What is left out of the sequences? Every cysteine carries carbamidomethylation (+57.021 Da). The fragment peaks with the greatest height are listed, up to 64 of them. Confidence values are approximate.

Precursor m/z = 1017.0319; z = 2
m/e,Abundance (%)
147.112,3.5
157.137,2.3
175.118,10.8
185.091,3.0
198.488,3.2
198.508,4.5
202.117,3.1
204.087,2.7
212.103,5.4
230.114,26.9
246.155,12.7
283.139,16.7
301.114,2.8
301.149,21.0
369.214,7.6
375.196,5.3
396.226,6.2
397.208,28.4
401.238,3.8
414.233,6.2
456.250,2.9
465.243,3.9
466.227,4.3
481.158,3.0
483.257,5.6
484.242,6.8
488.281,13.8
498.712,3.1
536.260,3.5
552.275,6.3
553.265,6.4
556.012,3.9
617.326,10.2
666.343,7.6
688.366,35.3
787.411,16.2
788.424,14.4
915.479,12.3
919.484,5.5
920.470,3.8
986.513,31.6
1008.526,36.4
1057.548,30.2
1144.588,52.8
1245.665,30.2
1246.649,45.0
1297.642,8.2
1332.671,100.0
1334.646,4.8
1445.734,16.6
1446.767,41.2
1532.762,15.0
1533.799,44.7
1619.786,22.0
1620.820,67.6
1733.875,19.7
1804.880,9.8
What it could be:
  QTALSSLSTSAAQVAELEAR	almost certain
Modifications: none; Molecular formula: C84H145N25O33; Theoretical neutral mass: 2032.0437 Da; Share of listed intensity explained: 65%; Bond coverage: 18 of 19; Source protein: XRCC4 coiled-coil domain-containing protein (SMACR_02334, A0A8S8ZXB1); Taxon: Sordaria macrospora; Residues the ladder does not order: Q1-T2
Peak labels:
- 175.12: y_1
- 246.16: y_2
- 375.20: y_3
- 488.28: y_4
- 617.33: y_5
- 688.37: y_6
- 915.48: y_8
- 986.51: y_9
- 1057.55: y_10
- 1144.59: y_11
- 1245.67: y_12
- 1332.67: y_13
- 1445.73: y_14
- 1532.76: y_15
- 230.11: b_2
- 301.15: b_3
- 414.23: b_4
- 788.42: b_8
- 1246.65: b_13
- 212.10: b_2-H2O
- 283.14: b_3-H2O
- 396.23: b_4-H2O
- 397.21: b_4-NH3
- 483.26: b_5-H2O
- 484.24: b_5-NH3
- 202.12: a_2
- 1008.53: p-NH3++
- 401.24: internal-LSSL

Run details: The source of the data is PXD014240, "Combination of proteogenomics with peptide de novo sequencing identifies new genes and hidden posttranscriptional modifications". Source species: Sordaria macrospora. Sample details: strain: R19027 (wild type); genotype: wild type; genome: PRJNA391581; material: mycelium; time: 7 days; medium: BMM liquid medium; method: trypsin digestion, pH 8. The digest was prepared with trypsin.